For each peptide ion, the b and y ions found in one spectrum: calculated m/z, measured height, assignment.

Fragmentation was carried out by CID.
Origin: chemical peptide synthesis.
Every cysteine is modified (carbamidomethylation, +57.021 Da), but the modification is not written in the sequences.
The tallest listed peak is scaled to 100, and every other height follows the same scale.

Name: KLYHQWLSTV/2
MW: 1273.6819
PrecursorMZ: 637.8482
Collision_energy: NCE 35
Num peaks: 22
219.134 9 y(2)
242.186 3 b(2)
306.166 11 y(3)
335.687 2 b(5)(2+)
405.250 9 b(3)
419.250 6 y(4)
428.727 4 b(6)(2+)
485.269 49 b(7)(2+)
528.785 24 b(8)(2+)
542.309 25 b(4)
573.801 4 y(9)(2+)
579.309 100 b(9)(2+)
605.329 19 y(5)
670.367 17 b(5)
733.388 9 y(6)
856.446 16 b(6)
870.447 11 y(7)
969.531 55 b(7)
1033.510 6 y(8)
1056.562 20 b(8)
1146.594 4 y(9)
1157.610 2 b(9)

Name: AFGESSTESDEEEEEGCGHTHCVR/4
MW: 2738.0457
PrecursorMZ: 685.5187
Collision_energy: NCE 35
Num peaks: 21
219.113 2 b(2)
405.177 2 b(4)
542.232 8 y(9)(2+)
571.277 2 y(4)
606.753 4 y(10)(2+)
671.275 6 y(11)(2+)
672.325 2 y(5)
720.945 4 y(18)(3+)
735.796 7 y(12)(2+)
749.955 6 y(19)(3+)
778.966 15 y(20)(3+)
800.317 4 y(13)(2+)
809.384 1 y(6)
821.980 4 y(21)(3+)
840.987 100 y(22)(3+)
864.839 2 y(14)(2+)
890.010 2 y(23)(3+)
922.352 3 y(15)(2+)
1030.389 3 y(17)(2+)
1124.429 1 y(19)(2+)
1167.945 2 y(20)(2+)

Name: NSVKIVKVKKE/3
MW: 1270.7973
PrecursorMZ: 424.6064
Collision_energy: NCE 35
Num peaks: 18
148.060 12 y(1)
202.082 12 b(2)
252.163 8 y(4)(2+)
276.155 12 y(2)
301.151 8 b(3)
316.211 15 y(5)(2+)
365.745 8 y(6)(2+)
385.250 8 b(7)(2+)
404.250 38 y(3)
486.334 35 y(8)(2+)
498.832 15 b(9)(2+)
503.319 19 y(4)
535.868 100 y(9)(2+)
542.330 8 b(5)
562.879 31 b(10)(2+)
579.384 58 y(10)(2+)
631.414 12 y(5)
641.398 8 b(6)

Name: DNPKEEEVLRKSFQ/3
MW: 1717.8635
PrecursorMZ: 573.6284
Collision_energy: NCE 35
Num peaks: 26
228.116 1 b(4)(2+)
230.077 6 b(2)
327.130 3 b(3)
357.159 3 b(6)(2+)
381.177 3 y(3)
389.732 3 y(6)(2+)
421.680 2 b(7)(2+)
439.266 13 y(7)(2+)
455.225 2 b(4)
471.214 3 b(8)(2+)
503.788 10 y(8)(2+)
509.272 7 y(4)
584.267 3 b(5)
605.807 3 b(10)(2+)
632.830 35 y(10)(2+)
665.373 5 y(5)
669.854 7 b(11)(2+)
696.878 17 y(11)(2+)
713.310 10 b(6)
745.404 100 y(12)(2+)
778.457 11 y(6)
786.904 20 b(13)(2+)
802.426 2 y(13)(2+)
842.353 8 b(7)
877.525 2 y(7)
941.421 1 b(8)

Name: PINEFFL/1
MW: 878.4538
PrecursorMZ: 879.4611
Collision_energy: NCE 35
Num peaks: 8
325.187 10 b(3)
426.239 3 y(3)
454.230 22 b(4)
555.281 3 y(4)
601.298 56 b(5)
669.324 6 y(5)
748.366 100 b(6)
782.408 3 y(6)

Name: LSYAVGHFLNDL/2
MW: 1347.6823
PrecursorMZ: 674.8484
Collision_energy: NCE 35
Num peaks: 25
201.123 1 b(2)
247.129 5 y(2)
361.172 8 y(3)
364.187 2 b(3)
435.224 6 b(4)
474.256 2 y(4)
494.766 2 b(9)(2+)
534.292 9 b(5)
551.788 8 b(10)(2+)
574.790 8 y(10)(2+)
591.314 1 b(6)
609.301 100 b(11)(2+)
618.306 5 y(11)(2+)
621.324 4 y(5)
728.373 4 b(7)
758.383 2 y(6)
815.405 25 y(7)
875.441 5 b(8)
914.473 11 y(8)
985.510 7 y(9)
988.525 37 b(9)
1102.568 16 b(10)
1148.573 4 y(10)
1217.595 4 b(11)
1235.605 1 y(11)

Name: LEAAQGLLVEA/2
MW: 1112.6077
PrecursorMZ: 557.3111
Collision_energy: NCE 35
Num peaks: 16
219.098 17 y(2)
243.134 3 b(2)
314.171 7 b(3)
318.166 20 y(3)
385.208 13 b(4)
431.250 61 y(4)
513.267 100 b(5)
544.334 4 y(5)
570.288 2 b(6)
601.356 28 y(6)
683.372 71 b(7)
729.414 13 y(7)
796.456 34 b(8)
800.451 5 y(8)
895.525 53 b(9)
1024.567 4 b(10)